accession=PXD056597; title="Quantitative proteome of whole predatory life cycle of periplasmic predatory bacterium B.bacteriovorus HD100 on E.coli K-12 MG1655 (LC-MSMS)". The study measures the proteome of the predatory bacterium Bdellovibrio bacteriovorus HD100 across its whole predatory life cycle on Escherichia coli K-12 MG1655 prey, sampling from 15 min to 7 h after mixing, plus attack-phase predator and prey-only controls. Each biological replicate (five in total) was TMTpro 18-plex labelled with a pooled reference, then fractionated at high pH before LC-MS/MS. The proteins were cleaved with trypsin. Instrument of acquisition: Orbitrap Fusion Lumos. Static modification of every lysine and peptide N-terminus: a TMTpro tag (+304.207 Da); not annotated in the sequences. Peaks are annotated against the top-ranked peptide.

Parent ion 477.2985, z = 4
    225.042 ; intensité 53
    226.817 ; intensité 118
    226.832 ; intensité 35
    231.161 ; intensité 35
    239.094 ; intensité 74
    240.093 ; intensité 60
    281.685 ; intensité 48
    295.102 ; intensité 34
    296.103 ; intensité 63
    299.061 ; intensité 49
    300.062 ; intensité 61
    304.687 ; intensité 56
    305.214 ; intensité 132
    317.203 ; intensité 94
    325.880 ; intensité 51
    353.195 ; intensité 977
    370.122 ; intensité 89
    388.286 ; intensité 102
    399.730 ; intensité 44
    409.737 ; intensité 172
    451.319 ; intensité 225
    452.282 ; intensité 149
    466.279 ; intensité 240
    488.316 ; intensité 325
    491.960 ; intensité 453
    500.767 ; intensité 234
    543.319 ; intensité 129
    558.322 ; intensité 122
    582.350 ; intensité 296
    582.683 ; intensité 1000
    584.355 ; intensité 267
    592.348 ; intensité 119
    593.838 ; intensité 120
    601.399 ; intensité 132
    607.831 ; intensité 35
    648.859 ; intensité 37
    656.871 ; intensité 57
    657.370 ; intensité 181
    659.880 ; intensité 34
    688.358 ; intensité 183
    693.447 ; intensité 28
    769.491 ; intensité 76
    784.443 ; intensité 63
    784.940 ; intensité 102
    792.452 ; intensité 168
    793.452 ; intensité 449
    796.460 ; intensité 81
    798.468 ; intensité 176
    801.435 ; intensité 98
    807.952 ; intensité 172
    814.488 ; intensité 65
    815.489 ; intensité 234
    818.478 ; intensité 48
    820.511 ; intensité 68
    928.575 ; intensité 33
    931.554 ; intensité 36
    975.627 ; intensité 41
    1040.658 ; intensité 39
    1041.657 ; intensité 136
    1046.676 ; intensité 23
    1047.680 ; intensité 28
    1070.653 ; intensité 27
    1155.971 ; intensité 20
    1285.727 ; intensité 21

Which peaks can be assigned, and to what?
451.32: y1, 975.63: y6, 488.32: y6^2, 325.88: y6^3, 601.40: y8^2, 231.16: b1^2, 353.20: b3^2, 409.74: b4^2, 931.55: b5, 466.28: b5^2, 558.32: b7^2, 593.84: b8^2, 688.36: b3-17, 801.44: b4-17, 305.21: whole tag

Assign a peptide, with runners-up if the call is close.
REDLIPSALRK
Certainty: 99%
Alternative assignments: none close

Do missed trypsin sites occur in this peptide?
Count: 2. Location: after R1 and R10.